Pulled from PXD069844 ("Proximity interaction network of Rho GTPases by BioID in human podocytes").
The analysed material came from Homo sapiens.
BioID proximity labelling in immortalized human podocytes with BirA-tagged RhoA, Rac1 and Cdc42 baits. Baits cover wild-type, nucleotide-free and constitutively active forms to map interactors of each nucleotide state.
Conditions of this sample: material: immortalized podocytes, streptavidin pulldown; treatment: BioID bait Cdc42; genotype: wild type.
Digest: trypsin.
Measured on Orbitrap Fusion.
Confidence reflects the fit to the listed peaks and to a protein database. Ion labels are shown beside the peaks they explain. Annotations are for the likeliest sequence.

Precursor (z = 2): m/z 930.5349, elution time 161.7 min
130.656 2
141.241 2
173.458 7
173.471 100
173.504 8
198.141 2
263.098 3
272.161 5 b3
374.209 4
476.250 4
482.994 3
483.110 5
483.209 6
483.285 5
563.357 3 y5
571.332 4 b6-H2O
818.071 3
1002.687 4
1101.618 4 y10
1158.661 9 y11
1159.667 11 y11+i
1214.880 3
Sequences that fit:
* TGLLGFIGPDNLVFIVGK, probability 0.60
* none of these, probability 0.40
Precursor neutral mass: 1859.055 Da